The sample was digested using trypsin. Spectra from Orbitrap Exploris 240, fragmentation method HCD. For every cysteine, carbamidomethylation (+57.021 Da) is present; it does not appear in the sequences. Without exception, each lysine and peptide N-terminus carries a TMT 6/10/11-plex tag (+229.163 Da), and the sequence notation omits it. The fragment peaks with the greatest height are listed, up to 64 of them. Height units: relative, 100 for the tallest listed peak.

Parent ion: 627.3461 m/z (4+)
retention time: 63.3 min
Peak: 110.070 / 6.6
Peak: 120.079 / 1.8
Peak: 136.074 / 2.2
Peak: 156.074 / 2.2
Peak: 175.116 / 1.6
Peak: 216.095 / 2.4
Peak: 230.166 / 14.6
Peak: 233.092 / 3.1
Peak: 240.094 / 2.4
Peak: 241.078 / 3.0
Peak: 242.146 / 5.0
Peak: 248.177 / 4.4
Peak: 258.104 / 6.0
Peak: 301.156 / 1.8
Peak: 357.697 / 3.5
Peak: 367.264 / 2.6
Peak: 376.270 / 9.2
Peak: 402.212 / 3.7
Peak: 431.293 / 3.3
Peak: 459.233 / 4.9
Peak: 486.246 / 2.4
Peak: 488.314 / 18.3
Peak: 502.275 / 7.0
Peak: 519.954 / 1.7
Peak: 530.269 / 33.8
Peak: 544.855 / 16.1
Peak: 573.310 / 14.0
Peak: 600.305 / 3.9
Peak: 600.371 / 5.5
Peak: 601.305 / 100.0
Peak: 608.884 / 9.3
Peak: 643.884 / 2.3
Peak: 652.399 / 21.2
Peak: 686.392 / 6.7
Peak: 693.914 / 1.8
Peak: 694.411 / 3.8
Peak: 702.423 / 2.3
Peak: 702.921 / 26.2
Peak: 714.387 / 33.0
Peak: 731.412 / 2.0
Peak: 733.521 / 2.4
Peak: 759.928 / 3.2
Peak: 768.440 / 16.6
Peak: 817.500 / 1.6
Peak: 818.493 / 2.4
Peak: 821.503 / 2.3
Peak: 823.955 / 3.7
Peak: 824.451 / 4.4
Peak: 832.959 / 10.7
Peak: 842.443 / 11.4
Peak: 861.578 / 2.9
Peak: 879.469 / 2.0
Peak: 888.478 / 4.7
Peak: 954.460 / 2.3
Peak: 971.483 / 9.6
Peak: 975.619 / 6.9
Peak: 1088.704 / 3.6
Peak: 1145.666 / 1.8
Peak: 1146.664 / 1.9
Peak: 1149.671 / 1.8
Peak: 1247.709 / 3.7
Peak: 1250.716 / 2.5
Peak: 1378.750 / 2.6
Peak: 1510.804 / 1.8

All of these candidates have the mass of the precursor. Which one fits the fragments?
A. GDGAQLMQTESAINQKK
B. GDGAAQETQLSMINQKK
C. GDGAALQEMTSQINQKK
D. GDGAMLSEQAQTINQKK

It's C: GDGAALQEMTSQINQKK.

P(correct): 99%
Peak assignments: y1 +K 376.27 | y2 +K 733.52 | y2²⁺ 367.26 | y3 +Q 861.58 | y3²⁺ 431.29 | y4 +N 975.62 | y4²⁺ 488.31 | y5 +I 1088.70 | y5²⁺ 544.86 | y6²⁺ +Q 608.88 | y7²⁺ +S 652.40 | y8²⁺ +T 702.92 | y9²⁺ +M 768.44 | y10²⁺ +E 832.96 | b2 +GD 402.21 | b3 +G 459.23 | b4 +A 530.27 | b5 +A 601.31 | b6 +L 714.39 | b7 +Q 842.44 | b8 +E 971.48 | y6-NH3²⁺ 600.37 | y7-NH3²⁺ 643.88 | y8-H2O²⁺ 693.91 | y8-NH3²⁺ 694.41 | y9-NH3²⁺ 759.93 | y10-H2O²⁺ 823.96 | y10-NH3²⁺ 824.45 | y11-NH3²⁺ 888.48 | b8-NH3 954.46 | a4 502.28 | a5 573.31 | a6 686.39 | int(SQ) 216.10 | int(MT) 233.09 | int(QE-H2O) 240.09 | int(LQ) 242.15 | int(QE) 258.10 | whole tag 230.17